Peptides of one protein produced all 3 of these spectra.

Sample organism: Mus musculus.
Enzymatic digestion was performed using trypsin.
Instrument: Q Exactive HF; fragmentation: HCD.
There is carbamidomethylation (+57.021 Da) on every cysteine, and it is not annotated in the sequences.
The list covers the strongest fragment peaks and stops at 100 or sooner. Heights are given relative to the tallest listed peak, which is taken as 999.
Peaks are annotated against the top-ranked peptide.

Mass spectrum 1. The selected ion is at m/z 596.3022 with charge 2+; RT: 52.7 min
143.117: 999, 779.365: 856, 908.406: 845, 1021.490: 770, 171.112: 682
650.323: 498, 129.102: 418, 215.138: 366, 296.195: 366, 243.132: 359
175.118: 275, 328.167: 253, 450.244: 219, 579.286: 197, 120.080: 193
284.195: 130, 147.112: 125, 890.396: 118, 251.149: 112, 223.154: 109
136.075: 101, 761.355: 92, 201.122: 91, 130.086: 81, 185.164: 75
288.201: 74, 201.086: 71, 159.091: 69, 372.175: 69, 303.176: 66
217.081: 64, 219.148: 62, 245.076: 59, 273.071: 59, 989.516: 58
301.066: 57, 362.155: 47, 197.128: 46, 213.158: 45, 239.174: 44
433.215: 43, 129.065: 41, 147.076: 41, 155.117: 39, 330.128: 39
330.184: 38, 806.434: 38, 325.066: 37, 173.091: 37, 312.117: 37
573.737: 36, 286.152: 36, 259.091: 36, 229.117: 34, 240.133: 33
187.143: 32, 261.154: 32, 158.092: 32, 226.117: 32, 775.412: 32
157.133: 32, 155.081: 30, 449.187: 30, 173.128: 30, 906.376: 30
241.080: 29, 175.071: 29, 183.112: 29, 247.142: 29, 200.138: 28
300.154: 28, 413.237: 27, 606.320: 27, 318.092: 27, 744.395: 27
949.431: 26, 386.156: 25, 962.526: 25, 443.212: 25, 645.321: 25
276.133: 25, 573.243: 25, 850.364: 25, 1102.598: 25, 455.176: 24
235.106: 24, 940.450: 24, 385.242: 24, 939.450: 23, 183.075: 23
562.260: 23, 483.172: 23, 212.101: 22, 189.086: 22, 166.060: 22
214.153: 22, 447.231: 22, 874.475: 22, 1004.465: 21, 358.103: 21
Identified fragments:
ion	m/z
y1	175.118
y2	303.176
y3	450.244
y4	579.286
y5	650.323
y6	779.365
y7	908.406
y8	1021.490
b2	171.112
b3	284.195
b4	413.237
y1-NH3	158.092
y2-NH3	286.152
y3-NH3	433.215
y4-NH3	562.260
y6-H2O	761.355
y7-H2O	890.396
y8-NH3	1004.465
a2	143.117
a4	385.242
internal EA-CO	173.091
internal EA-H2O	183.075
internal VL-CO	185.164
internal EA	201.086
internal VL	213.158
internal LE-CO	215.138
internal EE-H2O	241.080
internal LE	243.132
internal EE	259.091
internal FQ	276.133
internal EEA-H2O	312.117
internal EEA	330.128
internal LEE	372.175
internal LEEA	443.212
Imm-F	120.080
Match: AVLEEAEFQR [0.99]

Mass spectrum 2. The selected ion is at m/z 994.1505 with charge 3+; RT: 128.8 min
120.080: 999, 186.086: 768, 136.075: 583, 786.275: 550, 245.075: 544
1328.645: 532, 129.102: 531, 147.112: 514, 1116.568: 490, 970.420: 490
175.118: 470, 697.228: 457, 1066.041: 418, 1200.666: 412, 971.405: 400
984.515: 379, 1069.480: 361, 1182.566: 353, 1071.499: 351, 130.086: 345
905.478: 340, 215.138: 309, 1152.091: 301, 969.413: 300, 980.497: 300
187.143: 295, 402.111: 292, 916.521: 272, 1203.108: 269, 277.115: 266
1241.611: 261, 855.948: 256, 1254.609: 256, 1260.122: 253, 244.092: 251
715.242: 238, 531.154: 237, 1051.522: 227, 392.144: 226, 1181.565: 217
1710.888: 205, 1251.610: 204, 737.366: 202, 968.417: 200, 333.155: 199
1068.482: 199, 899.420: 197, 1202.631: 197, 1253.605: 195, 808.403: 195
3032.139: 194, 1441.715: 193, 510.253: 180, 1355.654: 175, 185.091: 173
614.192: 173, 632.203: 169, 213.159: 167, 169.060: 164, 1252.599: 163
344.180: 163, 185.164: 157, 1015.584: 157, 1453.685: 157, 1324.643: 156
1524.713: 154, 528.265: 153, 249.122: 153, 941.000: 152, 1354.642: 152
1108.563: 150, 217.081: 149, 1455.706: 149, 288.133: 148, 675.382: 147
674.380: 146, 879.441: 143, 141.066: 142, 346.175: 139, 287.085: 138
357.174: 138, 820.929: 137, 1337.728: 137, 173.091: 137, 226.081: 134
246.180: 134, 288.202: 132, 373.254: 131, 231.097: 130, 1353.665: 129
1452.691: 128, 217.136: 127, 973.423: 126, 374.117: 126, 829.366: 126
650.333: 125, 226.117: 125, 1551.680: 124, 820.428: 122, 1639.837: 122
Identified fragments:
ion	m/z
y1	175.118
y3	373.254
y9	916.521
y10	1015.584
y12	1200.666
y13	1337.728
y16	1639.837
y16(2+)	820.428
y17	1710.888
y17(2+)	855.948
y18(2+)	905.478
y19(2+)	941.000
y20(2+)	984.515
y21(2+)	1066.041
y22(2+)	1116.568
y23(2+)	1152.091
y25(2+)	1260.122
y26(2+)	1324.643
b2	186.086
b3	333.155
y25-NH3(2+)	1251.610
b2-NH3	169.060
internal FED	392.144
Imm-F	120.080
Imm-Y	136.075
y16(2+) 13C	820.929
Match: ANFEDTATYSAVATNSHGQVSTNAAVVVR [0.99]

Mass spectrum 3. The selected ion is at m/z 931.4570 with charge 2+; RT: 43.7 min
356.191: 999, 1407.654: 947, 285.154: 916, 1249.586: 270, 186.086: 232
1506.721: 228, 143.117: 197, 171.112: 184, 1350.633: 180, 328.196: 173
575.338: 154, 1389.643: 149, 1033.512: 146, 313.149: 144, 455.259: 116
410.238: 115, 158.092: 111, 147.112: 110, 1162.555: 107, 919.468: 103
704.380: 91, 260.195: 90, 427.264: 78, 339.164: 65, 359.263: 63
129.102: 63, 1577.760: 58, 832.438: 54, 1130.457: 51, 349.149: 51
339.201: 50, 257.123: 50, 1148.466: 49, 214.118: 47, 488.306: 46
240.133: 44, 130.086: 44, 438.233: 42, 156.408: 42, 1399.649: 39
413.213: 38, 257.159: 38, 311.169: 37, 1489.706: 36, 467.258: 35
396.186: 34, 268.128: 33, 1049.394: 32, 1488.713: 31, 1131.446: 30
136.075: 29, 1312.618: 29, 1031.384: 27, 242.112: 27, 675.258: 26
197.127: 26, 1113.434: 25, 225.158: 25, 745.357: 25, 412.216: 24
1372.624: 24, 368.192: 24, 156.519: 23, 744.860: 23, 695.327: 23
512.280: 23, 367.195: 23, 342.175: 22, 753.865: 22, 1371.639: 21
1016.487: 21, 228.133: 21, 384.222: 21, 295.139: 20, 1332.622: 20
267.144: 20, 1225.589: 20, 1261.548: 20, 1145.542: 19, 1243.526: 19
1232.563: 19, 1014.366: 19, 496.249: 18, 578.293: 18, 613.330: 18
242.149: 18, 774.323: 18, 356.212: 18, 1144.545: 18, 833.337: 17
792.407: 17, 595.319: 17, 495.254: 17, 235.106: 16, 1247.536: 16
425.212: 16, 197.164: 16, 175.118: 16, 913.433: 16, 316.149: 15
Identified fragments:
ion	m/z
y1	147.112
y2	260.195
y3	359.263
y4	488.306
y5	575.338
y6	704.380
y7	832.438
y8	919.468
y9	1033.512
y10	1162.555
y11	1249.586
y12	1350.633
y13	1407.654
y14	1506.721
y14(2+)	753.865
y15	1577.760
b2	171.112
b3	285.154
b4	356.191
b5	455.259
b6	512.280
b7	613.330
y1-H2O	129.102
y1-NH3	130.086
y9-NH3	1016.487
y10-H2O	1144.545
y11-NH3	1232.563
y12-H2O	1332.622
y13-H2O	1389.643
y13-H2O(2+)	695.327
y14-H2O	1488.713
y14-NH3	1489.706
y14-H2O(2+)	744.860
y14-NH3(2+)	745.357
b3-H2O	267.144
b3-NH3	268.128
b4-NH3	339.164
b5-NH3	438.233
b6-NH3	495.254
b7-H2O	595.319
a2	143.117
a3	257.159
a4	328.196
a5	427.264
internal NA-CO	158.092
internal NA	186.086
internal VN	214.118
internal AVG	228.133
internal SEV	316.149
internal NAVG	342.175
internal VNAV	384.222
y10-H2O 13C	1145.542
Match: AVNAVGTSENSQESEVIK [0.99]

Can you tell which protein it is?
Myomesin 2 (Myom2, Q14BI5).

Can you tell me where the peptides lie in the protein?
ANFEDTATYSAVATNSHGQVSTNAAVVVR (219-247), AVNAVGTSENSQESEVIK (686-703), AVLEEAEFQR (1112-1121).

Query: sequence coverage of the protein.
4%, that is 57 of 1463 residues.